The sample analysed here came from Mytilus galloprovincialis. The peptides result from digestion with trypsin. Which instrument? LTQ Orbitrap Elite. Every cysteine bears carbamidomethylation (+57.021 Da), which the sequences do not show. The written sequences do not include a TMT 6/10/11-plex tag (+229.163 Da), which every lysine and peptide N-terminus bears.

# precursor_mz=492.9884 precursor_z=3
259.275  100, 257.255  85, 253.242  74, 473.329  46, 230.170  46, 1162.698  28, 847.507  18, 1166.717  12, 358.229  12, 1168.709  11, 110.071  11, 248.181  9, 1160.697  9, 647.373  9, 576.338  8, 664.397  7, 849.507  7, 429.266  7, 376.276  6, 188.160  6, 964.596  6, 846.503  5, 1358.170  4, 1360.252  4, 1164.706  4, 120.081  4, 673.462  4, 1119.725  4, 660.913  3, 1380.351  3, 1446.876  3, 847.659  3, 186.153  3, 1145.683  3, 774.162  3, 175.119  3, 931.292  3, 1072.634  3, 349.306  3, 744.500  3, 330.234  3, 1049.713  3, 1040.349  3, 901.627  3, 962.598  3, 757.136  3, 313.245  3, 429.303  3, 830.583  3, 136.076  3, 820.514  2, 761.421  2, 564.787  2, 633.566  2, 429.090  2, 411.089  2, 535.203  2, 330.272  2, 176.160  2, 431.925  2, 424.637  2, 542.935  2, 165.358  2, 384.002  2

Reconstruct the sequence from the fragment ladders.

For the precursor at m/z 492.9884 in charge state 3+, the neutral mass is 1475.943 Da.

Reading from the C-terminal end, the y series starts at water plus a proton (19.018):
y1 376.276: +357.258 = K(+229.16)
y2 473.329: +97.053 = P
y3 830.583: +357.254 = K(+229.16)
y4 901.627: +71.044 = A
y6 1119.725: +218.098 = a gap that fits A + F (order open)
From the final y ion to the whole peptide (MH+): 357.23 = Q with the terminal +229.16

Starting from a proton (1.007), the b series reads from the N-terminus:
b1 358.229: +357.222 = Q with the terminal +229.16
b2 429.266: +71.037 = A
b3 576.338: +147.072 = F
b4 647.373: +71.035 = A
How far from the last b ion to MH+ minus water? 811.57 = an unassigned stretch

The peptide comes out as QAFAKPK, calculated mass 1475.943 Da.

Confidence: firm
Explained peaks: {"376.276": "y1", "473.329": "y2", "830.583": "y3", "901.627": "y4", "1119.725": "y6", "358.229": "b1", "429.266": "b2", "576.338": "b3", "647.373": "b4", "330.234": "a1", "120.081": "immonium F", "230.170": "intact tag"}